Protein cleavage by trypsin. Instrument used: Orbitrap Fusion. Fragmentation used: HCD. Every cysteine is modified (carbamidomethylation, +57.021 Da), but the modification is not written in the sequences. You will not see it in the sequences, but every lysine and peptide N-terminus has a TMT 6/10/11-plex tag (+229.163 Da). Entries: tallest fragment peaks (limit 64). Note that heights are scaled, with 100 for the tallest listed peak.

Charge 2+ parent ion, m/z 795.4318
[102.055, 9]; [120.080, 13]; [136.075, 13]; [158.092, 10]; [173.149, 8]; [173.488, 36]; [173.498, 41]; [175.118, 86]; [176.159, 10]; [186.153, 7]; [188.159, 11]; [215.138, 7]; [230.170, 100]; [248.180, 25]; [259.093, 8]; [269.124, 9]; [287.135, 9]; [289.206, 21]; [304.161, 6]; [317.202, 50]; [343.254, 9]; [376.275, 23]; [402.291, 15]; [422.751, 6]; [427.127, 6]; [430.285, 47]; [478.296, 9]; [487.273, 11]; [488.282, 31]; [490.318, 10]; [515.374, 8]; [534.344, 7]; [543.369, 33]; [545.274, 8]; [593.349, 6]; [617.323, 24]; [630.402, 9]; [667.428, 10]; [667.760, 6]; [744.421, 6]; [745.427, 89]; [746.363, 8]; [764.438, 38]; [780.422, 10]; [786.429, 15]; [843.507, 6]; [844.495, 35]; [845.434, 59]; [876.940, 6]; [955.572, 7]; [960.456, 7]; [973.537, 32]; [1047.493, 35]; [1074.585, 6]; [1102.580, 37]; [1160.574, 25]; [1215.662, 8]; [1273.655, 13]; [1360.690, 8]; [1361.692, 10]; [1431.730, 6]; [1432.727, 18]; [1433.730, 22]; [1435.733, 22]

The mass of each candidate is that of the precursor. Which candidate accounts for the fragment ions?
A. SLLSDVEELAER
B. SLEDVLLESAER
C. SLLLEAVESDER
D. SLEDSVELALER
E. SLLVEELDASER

A
Matches (b and y ions) = 19 for A, 7 for B, 8 for C, 8 for D and 8 for E.

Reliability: 99%
Peak annotations: immonium E at 102.055 | y1-NH3 at 158.092 | y1 at 175.118 | intact tag at 230.170 | internal EE at 259.093 | y2-NH3 at 287.135 | a1 at 289.206 | y2 at 304.161 | b1 at 317.202 | a2 at 402.291 | b2 at 430.285 | y4 at 488.282 | a3 at 515.374 | b3 at 543.369 | y5 at 617.323 | b4 at 630.402 | b5 at 745.427 | y6 at 746.363 | precursor-H2O++ at 786.429 | b6 at 844.495 | y7 at 845.434 | y8 at 960.456 | b7 at 973.537 | y9 at 1047.493 | a8 at 1074.585 | b8 at 1102.580 | y10 at 1160.574 | b9 at 1215.662 | y11 at 1273.655